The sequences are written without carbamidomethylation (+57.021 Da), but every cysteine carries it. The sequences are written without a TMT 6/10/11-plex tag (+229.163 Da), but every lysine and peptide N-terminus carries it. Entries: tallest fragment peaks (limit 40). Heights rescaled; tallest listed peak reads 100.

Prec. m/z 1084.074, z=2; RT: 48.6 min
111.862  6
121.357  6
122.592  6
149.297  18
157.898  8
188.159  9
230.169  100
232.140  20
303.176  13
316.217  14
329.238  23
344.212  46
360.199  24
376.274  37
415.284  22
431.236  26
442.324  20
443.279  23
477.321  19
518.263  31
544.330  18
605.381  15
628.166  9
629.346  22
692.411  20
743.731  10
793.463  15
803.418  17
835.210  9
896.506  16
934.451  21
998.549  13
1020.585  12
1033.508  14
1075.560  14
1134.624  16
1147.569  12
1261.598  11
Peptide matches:
  NVGESSMVNGGLTSQTK - 99%
Modified residues: only the fixed ones
Calculated mass: 2166.1356 Da
Bond coverage: 13 of 16
Taxon: Mus musculus
Matched peaks: y1 (376.274); y2 (477.321); y3 (605.381); y4 (692.411); y5 (793.463); y8 (1020.585); y9 (1134.624); b1 (344.212); b2 (443.279); b4 (629.346); b6 (803.418); b7 (934.451); b8 (1033.508); b9 (1147.569); b11 (1261.598); a1 (316.217); a2 (415.284); prec-17^2 (1075.560); intact tag (230.169)

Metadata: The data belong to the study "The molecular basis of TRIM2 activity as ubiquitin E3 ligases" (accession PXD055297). Organisms in this study: Homo sapiens and Mus musculus. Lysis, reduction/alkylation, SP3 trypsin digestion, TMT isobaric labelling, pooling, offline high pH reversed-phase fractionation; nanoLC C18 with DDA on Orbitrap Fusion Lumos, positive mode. Recorded for this sample: method: TMT isobaric labelling, high pH reversed-phase fractionation, nanoLC-MS/MS DDA; fraction: fraction 11. The peptides result from digestion with trypsin. Method used for fragmentation: HCD.